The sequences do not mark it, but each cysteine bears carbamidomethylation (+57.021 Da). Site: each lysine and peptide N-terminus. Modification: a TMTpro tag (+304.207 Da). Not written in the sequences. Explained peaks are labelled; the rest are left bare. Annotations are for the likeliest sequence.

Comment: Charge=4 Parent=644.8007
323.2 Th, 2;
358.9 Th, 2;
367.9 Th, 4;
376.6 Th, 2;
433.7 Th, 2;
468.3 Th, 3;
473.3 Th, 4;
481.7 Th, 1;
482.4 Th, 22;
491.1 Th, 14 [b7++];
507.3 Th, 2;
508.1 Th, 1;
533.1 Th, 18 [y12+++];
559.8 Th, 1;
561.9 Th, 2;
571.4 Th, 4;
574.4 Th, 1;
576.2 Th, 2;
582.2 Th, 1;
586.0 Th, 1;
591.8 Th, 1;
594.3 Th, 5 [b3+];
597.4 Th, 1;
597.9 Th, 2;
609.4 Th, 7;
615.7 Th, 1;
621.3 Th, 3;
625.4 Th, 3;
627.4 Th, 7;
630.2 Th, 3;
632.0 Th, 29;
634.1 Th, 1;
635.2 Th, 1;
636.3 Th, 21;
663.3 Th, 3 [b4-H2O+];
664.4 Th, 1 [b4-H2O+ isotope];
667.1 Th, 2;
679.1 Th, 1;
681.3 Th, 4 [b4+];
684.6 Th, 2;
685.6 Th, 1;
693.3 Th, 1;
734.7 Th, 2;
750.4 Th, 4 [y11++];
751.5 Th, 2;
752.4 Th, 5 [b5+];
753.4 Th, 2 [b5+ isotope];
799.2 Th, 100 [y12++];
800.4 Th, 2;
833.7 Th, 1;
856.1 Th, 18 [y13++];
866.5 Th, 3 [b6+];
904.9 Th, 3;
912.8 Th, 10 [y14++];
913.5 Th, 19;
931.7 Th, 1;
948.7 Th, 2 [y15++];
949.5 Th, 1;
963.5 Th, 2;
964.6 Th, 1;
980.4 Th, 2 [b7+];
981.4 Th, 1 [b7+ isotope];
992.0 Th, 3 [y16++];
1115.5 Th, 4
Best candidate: TTSSANNPNLMYQDECDRR
Probability: 99%
Calculated mass: 2575.1716 Da
Intensity explained: 51%

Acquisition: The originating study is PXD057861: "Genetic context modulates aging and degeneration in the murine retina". Organism: Mus musculus. Conditions of this sample: material: retina; mixed conditions: nine mouse strains at 4, 12 and 18 months, both sexes, plus pooled carrier channel. The proteins were cleaved with trypsin. The measurements used Orbitrap Eclipse as the mass spectrometer and CID for fragmentation. Fragment m/z values are accurate only to about 0.5.